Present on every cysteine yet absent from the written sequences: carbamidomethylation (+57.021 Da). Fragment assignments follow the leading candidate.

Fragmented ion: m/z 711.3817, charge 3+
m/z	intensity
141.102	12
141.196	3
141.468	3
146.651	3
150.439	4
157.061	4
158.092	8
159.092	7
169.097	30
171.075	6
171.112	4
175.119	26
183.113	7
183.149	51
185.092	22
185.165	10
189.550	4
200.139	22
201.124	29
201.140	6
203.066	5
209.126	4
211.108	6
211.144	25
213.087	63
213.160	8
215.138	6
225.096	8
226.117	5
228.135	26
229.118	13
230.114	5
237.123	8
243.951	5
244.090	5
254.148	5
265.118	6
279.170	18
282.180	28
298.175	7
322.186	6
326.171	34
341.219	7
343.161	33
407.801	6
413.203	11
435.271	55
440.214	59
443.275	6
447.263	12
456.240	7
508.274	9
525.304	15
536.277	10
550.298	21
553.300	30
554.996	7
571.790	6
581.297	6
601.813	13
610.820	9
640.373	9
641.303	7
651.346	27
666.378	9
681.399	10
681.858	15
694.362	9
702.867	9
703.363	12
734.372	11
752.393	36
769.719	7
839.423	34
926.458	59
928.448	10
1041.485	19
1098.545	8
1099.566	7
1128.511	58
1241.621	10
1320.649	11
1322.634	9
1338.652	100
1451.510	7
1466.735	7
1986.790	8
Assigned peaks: y1 at 175.12 | y2 at 322.19 | y3 at 435.27 | y4 at 550.30 | y5 at 651.35 | y6 at 752.39 | y7 at 839.42 | y8 at 926.46 | y9 at 1041.49 | y10 at 1128.51 | y12 at 1338.65 | y13 at 1466.74 | b2 at 211.14 | b3 at 326.17 | b5 at 553.30 | b6 at 666.38 | y1-17 at 158.09 | y12-18 at 1320.65 | a2 at 183.15 | a3 at 298.18 | a5 at 525.30 | internal IS-18 at 183.11 | internal PD-28 at 185.09 | internal LN-28 at 200.14 | internal IS at 201.12 | internal SD at 203.07 | internal PD at 213.09 | internal LN at 228.14 | internal DL at 229.12 | internal LNI at 341.22 | internal DLN at 343.16 | internal PISD at 413.20 | internal PDLN at 440.21
Suggested sequence: LPDLNIKPISDSSTTDLFR
Estimated confidence: firm, 99%
PTMs: none | Precursor mass error: +3.4 ppm | Intensity explained: 67% | Cleavages seen: 15 of 18 | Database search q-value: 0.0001 | Organism: Madurella mycetomatis | Measured neutral mass: 2131.123 Da | Stretches of unproven order: L1-P2, L4-N5, P8-I9

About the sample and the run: The sample comes from Madurella mycetomatis. Sample conditions: strain: MM55; material: mycelia; treatment: iron limitation; time: 7 days; medium: iron-deplete yeast nitrogen base with glucose and glutamine, pH 6.5; extract: SDS lysate, FASP tryptic digest. Enzyme used for proteolysis: trypsin. Spectra from Q Exactive, fragmentation method HCD.